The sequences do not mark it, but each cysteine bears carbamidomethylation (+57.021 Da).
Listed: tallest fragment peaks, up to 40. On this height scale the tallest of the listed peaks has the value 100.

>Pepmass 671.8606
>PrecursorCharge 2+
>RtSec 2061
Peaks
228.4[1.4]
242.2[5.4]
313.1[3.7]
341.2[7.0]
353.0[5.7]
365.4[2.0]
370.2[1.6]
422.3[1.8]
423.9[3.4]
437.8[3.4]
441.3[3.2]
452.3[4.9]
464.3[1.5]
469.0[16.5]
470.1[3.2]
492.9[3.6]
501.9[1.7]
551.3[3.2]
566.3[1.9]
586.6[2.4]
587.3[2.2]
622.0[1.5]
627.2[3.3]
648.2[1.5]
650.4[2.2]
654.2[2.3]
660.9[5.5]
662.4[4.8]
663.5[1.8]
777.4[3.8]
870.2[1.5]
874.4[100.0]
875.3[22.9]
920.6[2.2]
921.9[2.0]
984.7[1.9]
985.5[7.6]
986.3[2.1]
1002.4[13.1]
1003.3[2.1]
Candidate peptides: {"VAAVQPPEEGPSR[Label:13C(6)]": "99%"}
PTMs: a heavy SILAC label on R13; Molecular formula: C51[13C]6H93N17O20; Monoisotopic mass: 1341.6984 Da; Precursor error: +6.1 ppm; Share of listed intensity explained: 81%; Bond coverage: 7 of 12; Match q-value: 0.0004; Taxon: Mus musculus; Precursor neutral mass: 1341.707 Da
Assigned peaks:
242.2 b3
313.1 a4
341.2 b4
365.4 y3
422.3 y4
437.8 y8++
441.3 a5
452.3 b5-NH3
469.0 b5
470.1 b5 M+1
551.3 y5
566.3 b6
662.4 y6-H2O
777.4 y7
874.4 y8
875.3 y8 M+1
985.5 y9-NH3
986.3 y9-NH3 M+1
1002.4 y9
1003.3 y9 M+1

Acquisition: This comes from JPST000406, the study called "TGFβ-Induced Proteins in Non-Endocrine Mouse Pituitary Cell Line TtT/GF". In terms of species, the sample is from Mus musculus. TtT/GF cells SILAC-labelled (light Arg/Lys vs 13C6 Arg/Lys); vehicle (light) mixed with TGFβ or SB431542 (heavy) samples; proteins fractionated into about 24 fractions; LC-MS/MS on LTQ Orbitrap. Sample details: strain: TtT/GF; material: cultured cells; silac mix: vehicle (light) and SB431542 TGFβ receptor I inhibitor (heavy); fraction: fraction 4. Proteins were proteolysed with trypsin. Note that the instrument was LTQ Orbitrap. The fragment scans are low resolution (about ±0.5 m/z).